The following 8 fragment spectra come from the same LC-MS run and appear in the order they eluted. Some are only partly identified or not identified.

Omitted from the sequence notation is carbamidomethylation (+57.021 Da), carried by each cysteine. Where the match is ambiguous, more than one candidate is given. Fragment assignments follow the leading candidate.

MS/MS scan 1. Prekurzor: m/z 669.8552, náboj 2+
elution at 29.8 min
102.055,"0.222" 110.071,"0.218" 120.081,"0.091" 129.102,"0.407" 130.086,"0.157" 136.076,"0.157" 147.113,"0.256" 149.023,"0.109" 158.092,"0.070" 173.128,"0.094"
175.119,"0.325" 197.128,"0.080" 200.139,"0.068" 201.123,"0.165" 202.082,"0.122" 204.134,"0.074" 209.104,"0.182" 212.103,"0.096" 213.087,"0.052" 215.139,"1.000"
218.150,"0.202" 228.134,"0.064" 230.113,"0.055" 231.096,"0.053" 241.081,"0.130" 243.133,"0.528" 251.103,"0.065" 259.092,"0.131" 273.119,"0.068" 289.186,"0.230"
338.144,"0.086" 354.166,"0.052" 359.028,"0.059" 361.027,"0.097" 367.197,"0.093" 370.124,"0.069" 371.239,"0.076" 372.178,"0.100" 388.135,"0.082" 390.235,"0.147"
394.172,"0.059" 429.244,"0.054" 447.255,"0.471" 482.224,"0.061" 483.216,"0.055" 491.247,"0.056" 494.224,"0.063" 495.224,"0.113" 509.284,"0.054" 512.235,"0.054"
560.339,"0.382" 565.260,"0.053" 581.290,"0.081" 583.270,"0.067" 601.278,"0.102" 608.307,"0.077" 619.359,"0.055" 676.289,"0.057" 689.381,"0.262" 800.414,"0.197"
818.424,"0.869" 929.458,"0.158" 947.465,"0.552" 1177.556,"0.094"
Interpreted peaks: 147.113 is y1, 218.150 is y2, 491.247 is y5, 209.104 is b2, 338.144 is b3, 129.102 is y1-H2O, 130.086 is y1-NH3, 200.139 is y2-H2O, 201.123 is y2-NH3, 800.414 is y8-NH3, 102.055 is E immonium, 110.071 is H immonium
Ranked matches:
- AHEAIVQVTGDAK: likely
- AHEAIQVVTGDAK: long shot
These differ by one swap of neighbours.

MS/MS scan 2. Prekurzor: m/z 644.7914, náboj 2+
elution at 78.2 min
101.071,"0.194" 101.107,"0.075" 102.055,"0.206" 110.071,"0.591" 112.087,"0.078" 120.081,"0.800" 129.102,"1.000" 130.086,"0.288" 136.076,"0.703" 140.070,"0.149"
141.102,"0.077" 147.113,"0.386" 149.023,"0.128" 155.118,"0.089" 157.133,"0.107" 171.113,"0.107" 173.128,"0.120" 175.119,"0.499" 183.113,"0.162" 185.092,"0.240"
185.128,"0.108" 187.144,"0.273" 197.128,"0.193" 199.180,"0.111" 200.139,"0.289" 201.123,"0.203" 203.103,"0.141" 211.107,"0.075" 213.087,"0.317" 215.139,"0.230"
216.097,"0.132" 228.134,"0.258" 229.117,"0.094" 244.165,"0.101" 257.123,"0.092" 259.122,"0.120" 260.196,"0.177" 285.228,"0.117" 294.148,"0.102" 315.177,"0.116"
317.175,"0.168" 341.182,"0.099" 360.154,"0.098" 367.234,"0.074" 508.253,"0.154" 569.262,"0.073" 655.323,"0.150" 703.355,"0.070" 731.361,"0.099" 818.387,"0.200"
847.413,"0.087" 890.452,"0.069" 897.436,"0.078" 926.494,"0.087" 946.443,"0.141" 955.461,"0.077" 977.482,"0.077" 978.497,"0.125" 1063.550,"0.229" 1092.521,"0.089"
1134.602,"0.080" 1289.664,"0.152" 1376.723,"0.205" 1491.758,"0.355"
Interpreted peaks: 147.113 is y1, 294.148 is y2, 129.102 is y1-H2O, 130.086 is y1-NH3, 897.436 is y7-CH4SO, 213.087 is b2-H2O, 102.055 is a1, 203.103 is a2, 360.154 is int(PDF), 101.107 is K immonium, 120.081 is F immonium, 136.076 is Y immonium
Ranked matches:
- ETPDFYIEM[Oxidation]K: toss-up
Further peaks fit a co-eluting peptide: LTEQYFMTTR, 2+, precursor 645.31. Ions: 175.119 is y1, 215.139 is b2, 508.253 is y4, 655.323 is y5, 818.387 is y6, 946.443 is y7

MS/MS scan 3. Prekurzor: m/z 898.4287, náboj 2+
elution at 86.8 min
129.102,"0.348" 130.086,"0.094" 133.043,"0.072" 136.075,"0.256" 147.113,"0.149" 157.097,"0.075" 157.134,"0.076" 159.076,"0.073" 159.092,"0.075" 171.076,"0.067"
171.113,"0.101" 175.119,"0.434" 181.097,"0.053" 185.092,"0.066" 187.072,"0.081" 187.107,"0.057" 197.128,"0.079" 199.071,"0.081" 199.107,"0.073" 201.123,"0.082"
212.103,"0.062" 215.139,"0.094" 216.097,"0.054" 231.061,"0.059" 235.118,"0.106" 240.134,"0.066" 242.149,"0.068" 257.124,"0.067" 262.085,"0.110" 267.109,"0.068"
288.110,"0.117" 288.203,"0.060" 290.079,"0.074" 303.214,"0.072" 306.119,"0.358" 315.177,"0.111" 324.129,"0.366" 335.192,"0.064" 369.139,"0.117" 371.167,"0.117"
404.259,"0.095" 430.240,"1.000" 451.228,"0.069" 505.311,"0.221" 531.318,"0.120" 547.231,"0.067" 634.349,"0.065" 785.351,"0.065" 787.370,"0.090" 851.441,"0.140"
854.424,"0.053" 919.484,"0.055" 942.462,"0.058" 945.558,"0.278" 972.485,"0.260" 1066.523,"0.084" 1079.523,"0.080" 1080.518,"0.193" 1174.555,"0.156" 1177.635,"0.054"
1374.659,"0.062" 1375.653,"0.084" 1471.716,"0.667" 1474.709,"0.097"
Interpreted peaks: 175.119 is y1, 430.240 is y4, 972.485 is y8, 1174.555 is y10, 1374.659 is y12, 1471.716 is y13, 187.072 is b2, 324.129 is b3, 315.177 is y3-H2O, 306.119 is b3-H2O, 159.076 is a2, 171.113 is int(PT-CO), 181.097 is int(PT-H2O), 187.107 is int(VS), 199.107 is int(PT), 201.123 is int(TV), 235.118 is int(HP), 242.149 is int(IQ), 267.109 is int(EH), 159.092 is W immonium, 1375.653 is y12 M+1
Ranked matches:
- GEHPTVSDIQWDPTGR isolated at M+1: very likely

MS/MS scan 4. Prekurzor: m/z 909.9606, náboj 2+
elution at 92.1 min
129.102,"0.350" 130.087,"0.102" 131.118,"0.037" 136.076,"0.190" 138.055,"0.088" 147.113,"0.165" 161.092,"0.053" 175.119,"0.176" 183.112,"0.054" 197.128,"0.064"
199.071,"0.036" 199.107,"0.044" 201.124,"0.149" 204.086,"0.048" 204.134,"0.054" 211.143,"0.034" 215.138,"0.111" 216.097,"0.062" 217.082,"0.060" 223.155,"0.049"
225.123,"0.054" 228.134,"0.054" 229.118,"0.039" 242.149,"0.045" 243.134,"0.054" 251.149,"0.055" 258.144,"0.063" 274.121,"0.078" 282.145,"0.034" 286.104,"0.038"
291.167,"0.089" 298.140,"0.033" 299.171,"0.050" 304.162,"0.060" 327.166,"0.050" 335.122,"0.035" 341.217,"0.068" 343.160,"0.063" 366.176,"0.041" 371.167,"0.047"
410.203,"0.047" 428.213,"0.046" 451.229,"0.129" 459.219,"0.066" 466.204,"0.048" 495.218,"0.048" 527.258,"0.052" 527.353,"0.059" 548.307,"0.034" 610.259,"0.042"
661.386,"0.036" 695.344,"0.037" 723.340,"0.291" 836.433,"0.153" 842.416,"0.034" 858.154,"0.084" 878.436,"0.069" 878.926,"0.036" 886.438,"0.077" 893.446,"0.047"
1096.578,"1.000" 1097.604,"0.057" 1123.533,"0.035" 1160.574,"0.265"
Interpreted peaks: 175.119 is y1, 304.162 is y2, 1160.574 is y9, 201.124 is b2, 886.438 is y7-CH4SO, 1096.578 is y9-CH4SO, 183.112 is b2-H2O, 298.140 is b3-H2O
Ranked matches:
- ISDTNKPIWM[Oxidation]LAEER: very likely

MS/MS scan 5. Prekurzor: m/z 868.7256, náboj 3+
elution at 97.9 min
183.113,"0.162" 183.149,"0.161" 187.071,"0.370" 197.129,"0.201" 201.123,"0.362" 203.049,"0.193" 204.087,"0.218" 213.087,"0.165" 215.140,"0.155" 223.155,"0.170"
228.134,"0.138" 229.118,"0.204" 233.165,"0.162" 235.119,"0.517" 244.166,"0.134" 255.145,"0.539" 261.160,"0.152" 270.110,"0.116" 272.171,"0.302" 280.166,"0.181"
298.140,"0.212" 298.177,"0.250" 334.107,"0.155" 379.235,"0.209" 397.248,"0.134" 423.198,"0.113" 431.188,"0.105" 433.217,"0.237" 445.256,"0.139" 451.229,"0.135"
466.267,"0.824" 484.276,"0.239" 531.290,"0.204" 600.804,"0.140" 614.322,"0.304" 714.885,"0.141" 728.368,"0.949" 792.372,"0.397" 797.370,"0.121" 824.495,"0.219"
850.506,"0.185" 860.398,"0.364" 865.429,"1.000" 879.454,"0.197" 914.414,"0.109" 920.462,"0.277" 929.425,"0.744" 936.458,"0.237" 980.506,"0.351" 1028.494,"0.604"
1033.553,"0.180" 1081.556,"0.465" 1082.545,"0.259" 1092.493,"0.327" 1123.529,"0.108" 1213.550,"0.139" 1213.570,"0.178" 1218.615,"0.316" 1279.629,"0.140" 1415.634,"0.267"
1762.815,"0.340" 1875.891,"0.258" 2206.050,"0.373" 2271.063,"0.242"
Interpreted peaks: 531.290 is y4, 792.372 is y6, 929.425 is y7, 1092.493 is y8, 2271.063 is y19, 187.071 is b2, 334.107 is b3, 614.322 is y5-CH4SO, 728.368 is y6-CH4SO, 865.429 is y7-CH4SO, 1028.494 is y8-CH4SO, 1213.570 is y10-CH4SO, 1415.634 is y12-CH4SO, 1762.815 is y15-CH4SO, 1875.891 is y16-CH4SO, 270.110 is b3-CH4SO
Ranked matches:
- GEM[Oxidation]PPHIFSISDNAYHNM[Oxidation]LQDR: very likely

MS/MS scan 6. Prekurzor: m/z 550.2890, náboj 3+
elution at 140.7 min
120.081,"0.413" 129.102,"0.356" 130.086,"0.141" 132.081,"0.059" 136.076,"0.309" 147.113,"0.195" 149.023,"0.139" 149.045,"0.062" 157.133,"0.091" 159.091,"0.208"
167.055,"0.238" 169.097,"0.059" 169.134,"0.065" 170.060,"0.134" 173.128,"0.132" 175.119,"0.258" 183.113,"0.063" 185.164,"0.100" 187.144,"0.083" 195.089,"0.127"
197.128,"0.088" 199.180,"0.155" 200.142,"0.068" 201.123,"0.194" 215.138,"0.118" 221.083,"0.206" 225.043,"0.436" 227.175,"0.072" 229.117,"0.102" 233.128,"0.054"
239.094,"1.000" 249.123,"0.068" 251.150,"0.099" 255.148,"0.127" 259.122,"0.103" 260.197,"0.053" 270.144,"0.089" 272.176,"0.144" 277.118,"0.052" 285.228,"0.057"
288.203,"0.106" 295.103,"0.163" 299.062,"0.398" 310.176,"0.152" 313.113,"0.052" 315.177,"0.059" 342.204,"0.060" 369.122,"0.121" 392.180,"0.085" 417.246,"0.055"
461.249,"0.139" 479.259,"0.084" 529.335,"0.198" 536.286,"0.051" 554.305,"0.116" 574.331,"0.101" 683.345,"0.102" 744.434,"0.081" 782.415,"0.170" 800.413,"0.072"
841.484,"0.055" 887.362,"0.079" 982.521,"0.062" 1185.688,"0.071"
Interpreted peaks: 175.119 is y1, 288.203 is y2, 417.246 is y3, 554.305 is y4, 683.345 is y5, 782.415 is y6, 195.089 is b2, 536.286 is b5
Ranked matches:
- GHLDLMSIVEHEIR: very likely

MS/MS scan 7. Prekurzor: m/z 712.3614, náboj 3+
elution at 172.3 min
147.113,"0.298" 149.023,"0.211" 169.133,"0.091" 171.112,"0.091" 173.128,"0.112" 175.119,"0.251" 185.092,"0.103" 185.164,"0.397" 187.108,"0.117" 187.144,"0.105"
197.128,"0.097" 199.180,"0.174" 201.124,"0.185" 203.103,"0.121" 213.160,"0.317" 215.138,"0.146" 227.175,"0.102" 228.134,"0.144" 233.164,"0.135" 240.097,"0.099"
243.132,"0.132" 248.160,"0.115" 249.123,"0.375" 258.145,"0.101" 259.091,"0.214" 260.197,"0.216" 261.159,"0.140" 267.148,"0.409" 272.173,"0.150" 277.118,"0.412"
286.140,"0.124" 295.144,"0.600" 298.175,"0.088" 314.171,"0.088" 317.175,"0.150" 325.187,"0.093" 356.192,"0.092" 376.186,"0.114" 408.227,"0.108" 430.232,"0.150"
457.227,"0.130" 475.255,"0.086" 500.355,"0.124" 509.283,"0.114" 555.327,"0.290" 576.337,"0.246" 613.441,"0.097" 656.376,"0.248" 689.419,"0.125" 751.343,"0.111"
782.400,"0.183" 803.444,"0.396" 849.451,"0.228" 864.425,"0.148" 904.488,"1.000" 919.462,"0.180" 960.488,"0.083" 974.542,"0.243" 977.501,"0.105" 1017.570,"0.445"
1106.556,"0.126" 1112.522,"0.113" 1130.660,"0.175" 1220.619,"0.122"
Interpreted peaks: 147.113 is y1, 248.160 is y2, 576.337 is y5, 689.419 is y6, 849.451 is y7, 977.501 is y8, 1106.556 is y9, 228.134 is b2, 356.192 is b3, 960.488 is y8-NH3
Ranked matches:
- VQQWTSSVIEQCLSQLTK: very likely

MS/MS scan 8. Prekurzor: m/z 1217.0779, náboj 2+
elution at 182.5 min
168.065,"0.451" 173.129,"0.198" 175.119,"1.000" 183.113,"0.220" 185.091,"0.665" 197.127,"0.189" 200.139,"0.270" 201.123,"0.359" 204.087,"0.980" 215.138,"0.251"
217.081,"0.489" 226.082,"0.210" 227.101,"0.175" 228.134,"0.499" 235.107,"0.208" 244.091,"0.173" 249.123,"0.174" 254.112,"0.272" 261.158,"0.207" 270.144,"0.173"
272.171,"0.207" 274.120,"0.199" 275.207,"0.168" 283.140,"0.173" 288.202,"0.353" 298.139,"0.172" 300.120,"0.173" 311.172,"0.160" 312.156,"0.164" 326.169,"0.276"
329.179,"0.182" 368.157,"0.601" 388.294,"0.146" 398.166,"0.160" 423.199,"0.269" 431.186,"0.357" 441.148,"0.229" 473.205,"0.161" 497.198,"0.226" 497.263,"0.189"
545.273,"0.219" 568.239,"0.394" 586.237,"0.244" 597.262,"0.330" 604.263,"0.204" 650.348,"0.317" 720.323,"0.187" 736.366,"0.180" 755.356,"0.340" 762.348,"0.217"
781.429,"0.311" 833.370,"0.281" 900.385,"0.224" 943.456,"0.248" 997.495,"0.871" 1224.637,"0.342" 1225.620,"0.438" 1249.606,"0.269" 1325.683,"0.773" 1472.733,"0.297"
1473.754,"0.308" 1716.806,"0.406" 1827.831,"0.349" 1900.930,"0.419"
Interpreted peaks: 275.207 is y2, 388.294 is y3, 781.429 is y6, 997.495 is y8, 1224.637 is y11, 1325.683 is y12, 1472.733 is y13, 1716.806 is y15, 1900.930 is y17, 604.263 is b7, 586.237 is b7-H2O, 228.134 is int(GGI), 329.179 is int(TGGI)
Ranked matches:
- GGTTSEALEDFTGGISEMFDLKK: very likely

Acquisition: The sample was taken from Schistosoma mansoni. Digestion of the proteins employed trypsin.